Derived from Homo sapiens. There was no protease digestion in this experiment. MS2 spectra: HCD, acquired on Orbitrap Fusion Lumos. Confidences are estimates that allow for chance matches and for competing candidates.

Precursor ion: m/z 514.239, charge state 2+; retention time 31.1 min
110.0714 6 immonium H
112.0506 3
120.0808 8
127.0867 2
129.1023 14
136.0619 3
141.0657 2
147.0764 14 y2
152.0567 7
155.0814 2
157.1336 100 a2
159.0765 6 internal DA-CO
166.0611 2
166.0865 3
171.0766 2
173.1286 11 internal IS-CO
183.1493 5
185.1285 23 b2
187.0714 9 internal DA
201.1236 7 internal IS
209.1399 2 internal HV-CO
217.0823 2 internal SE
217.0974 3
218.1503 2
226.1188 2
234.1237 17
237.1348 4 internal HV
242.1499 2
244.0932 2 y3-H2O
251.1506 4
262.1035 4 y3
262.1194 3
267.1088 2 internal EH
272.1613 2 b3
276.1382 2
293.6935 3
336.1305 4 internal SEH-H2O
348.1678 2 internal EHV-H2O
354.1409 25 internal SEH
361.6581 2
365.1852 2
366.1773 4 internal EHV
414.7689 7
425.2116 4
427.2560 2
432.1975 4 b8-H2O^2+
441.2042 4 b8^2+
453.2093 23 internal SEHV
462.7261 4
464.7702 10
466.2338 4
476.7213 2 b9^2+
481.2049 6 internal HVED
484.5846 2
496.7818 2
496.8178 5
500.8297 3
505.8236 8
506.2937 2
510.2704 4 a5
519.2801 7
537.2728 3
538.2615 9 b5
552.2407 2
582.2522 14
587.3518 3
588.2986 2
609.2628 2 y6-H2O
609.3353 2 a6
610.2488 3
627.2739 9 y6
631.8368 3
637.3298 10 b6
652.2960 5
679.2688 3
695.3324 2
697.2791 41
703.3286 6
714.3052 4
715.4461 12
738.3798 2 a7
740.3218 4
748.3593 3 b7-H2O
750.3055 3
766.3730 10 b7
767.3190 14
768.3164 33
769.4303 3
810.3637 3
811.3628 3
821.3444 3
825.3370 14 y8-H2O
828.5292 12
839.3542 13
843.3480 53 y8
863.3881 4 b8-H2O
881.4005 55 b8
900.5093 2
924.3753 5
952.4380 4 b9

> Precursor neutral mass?
Neutral mass = 2 × (m/z − 1.00728) = 1026.463 Da.

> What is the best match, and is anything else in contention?
AISEHVEDAG 99%

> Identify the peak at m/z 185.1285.
At m/z 185.1285: b2, corresponding to the first 2 residues (AI), charge 1+.

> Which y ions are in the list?
y2, y3, y6 and y8.

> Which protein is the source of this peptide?
Carbamoyl-phosphate synthase [ammonia], mitochondrial (CPS1, P31327), residues 1191 to 1200.

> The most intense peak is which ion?
The ion at m/z 157.1336 is a2, corresponding to the first 2 residues (AI), charge 1+, minus CO.